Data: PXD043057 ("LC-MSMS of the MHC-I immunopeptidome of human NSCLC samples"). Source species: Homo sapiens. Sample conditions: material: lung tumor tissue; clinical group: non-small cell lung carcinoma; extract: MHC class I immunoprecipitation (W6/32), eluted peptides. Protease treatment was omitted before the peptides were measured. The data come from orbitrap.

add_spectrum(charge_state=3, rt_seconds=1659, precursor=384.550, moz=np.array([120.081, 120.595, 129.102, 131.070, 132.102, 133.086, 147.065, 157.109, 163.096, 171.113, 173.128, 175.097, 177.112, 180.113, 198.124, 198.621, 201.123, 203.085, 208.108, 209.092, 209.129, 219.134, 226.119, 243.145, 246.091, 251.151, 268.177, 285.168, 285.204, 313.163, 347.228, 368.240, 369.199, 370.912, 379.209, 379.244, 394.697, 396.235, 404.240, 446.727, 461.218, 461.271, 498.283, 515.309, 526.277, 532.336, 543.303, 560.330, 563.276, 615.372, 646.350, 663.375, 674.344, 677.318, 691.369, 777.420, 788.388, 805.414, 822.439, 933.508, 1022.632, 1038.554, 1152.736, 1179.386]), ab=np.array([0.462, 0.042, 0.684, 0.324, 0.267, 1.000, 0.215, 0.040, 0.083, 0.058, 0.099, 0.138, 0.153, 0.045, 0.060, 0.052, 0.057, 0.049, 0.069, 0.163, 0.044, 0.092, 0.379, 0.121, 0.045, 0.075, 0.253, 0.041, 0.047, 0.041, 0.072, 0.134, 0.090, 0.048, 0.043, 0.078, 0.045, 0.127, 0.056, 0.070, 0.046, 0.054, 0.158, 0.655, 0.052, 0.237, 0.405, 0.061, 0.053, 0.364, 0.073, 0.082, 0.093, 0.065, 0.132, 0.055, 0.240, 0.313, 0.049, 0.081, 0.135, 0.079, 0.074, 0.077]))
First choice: KRQFMNKSL
P(correct): 99%
Also possible: none
Bond coverage: 6 of 8 | Taxon: Homo sapiens | Observed mass: 1150.628 Da | Residues the ladder does not order: K1-R2, Q3-F4
Ion assignments:
120.081	F immonium
543.303	b4-17
805.414	b6
132.102	y1
268.177	b2-17
788.388	b6-17
532.336	a4
691.369	b5
396.235	b3-17
674.344	b5-17
219.134	y2
663.375	a5
933.508	b7
347.228	y3
560.330	b4
201.123	y2-18
777.420	a6
461.271	y4
563.276	internal RQFM
198.621	b3-17(2+)
285.204	b2
461.218	internal MNKS
394.697	b6-17(2+)